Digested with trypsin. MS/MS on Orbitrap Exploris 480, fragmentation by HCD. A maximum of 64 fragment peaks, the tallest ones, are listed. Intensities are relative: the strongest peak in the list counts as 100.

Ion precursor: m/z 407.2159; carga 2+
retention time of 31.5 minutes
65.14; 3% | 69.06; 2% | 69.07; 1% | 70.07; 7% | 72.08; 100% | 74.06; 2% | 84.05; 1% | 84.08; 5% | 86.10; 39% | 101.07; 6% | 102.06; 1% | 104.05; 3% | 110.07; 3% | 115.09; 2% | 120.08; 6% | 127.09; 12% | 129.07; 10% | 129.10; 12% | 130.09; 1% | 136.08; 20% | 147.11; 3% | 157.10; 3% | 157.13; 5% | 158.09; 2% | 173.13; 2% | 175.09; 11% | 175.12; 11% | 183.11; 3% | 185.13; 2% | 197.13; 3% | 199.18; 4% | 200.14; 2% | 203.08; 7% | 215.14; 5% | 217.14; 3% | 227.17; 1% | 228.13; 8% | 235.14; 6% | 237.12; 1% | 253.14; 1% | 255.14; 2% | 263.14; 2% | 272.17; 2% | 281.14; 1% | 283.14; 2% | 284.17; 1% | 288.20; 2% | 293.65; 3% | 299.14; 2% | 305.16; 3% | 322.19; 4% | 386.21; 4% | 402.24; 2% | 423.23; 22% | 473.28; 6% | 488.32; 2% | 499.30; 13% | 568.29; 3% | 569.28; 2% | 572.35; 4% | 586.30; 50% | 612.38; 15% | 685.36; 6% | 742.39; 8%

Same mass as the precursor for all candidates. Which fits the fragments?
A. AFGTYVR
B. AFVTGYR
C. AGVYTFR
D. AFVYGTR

Option C.

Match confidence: almost certain
Annotation:
y1: 175.12
y2: 322.19
y3: 423.23
y4: 586.30
y4^2: 293.65
y5: 685.36
y6: 742.39
b2: 129.07
b3: 228.13
y1-17: 158.09
y2-17: 305.16
y4-18: 568.29
y4-17: 569.28
a2: 101.07
a3: 200.14
internal-GV-28: 129.10
internal-GV: 157.10
internal-VY-28: 235.14
internal-VY: 263.14
imm(V): 72.08
imm(T): 74.06
imm(F): 120.08
imm(Y): 136.08